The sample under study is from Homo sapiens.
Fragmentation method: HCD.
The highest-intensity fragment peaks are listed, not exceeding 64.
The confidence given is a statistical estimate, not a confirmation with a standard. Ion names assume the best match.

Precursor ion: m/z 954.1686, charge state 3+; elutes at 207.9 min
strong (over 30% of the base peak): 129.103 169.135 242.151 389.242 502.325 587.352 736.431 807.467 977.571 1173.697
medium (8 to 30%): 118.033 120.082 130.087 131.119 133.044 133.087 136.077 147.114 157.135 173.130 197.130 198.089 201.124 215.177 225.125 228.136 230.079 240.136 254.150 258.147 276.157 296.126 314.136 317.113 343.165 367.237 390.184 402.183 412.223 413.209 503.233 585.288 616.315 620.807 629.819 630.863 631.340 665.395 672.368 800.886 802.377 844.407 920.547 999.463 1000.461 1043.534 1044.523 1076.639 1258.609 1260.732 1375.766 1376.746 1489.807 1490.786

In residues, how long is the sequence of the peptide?
It contains 27 residues.

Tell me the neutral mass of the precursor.
Multiplying (m/z − 1.00728) by 3 gives a neutral mass of 2859.484 Da.

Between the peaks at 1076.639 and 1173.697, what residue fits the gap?
Observed 97.058, residue mass 97.053, matched to proline (P).

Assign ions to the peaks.
147.11,y1
276.16,y2
389.24,y3
502.33,y4
665.40,y5
736.43,y6
807.47,y7
920.55,y8
977.57,y9
1076.64,y10
1173.70,y11
587.35,y11^2
1260.73,y12
630.86,y12^2
1375.77,y13
1489.81,y14
242.15,b2
402.18,b3
503.23,b4
1043.53,b9
1258.61,b12
629.82,b12^2
800.89,b15^2
844.41,b16^2
129.10,y1-H2O
130.09,y1-NH3
258.15,y2-H2O
225.13,b2-NH3
413.21,b7-H2O^2
585.29,b11-H2O^2
620.81,b12-H2O^2
169.14,PV-CO internal
173.13,TV-CO internal
197.13,PV internal
201.12,TV internal
228.14,LN internal
230.08,ND internal
254.15,PVG internal
296.13,PDT-H2O internal
314.14,PDT internal
317.11,NDS internal
343.17,LND internal
367.24,PVGL internal
390.18,C(cam)TK internal
133.04,immonium C(cam)
136.08,immonium Y

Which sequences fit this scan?
1. IQC(cam)TKPDTVGSALNDSPVGLAAYILEK (confidence 99%)

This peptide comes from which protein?
Epoxide hydrolase 1 (EPHX1, P07099), residues 302 to 328.